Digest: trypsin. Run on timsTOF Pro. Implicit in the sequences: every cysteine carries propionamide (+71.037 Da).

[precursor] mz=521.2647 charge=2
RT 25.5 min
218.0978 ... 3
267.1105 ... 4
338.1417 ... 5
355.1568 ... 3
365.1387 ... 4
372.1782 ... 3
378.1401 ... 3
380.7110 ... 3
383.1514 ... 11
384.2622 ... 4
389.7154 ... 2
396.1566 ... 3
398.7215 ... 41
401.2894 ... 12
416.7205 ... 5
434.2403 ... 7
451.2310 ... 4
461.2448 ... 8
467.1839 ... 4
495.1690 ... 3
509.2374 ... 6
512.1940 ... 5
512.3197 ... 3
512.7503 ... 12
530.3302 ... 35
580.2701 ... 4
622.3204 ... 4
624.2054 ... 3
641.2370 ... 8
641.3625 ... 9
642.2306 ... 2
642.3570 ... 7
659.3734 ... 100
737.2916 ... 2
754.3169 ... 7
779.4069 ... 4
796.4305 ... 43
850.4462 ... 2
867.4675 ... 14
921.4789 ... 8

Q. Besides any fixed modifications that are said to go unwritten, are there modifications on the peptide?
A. Negative.

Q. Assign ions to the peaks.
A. 659.3734 y5, 796.4305 y6, 398.7215 y6^2, 530.3302 y4, 867.4675 y7, 512.7503 parent-NH3^2, 401.2894 y3, 383.1514 b3, 641.3625 y5-H2O, 641.2370 b5, 642.3570 y5-NH3, 434.2403 y7^2, 754.3169 b6, 509.2374 int HEEL, 512.1940 b4, 384.2622 y3-NH3, 267.1105 int HE, 779.4069 y6-NH3, 365.1387 b3-H2O, 512.3197 y4-H2O, 218.0978 a2, 355.1568 a3, 372.1782 int EEL, 850.4462 y7-NH3, 389.7154 y6-H2O^2

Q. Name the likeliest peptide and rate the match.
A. CAHEELLR (prob. 0.99)

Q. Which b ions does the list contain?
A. b3, b4, b5 and b6.

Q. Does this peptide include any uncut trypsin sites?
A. Count: 0.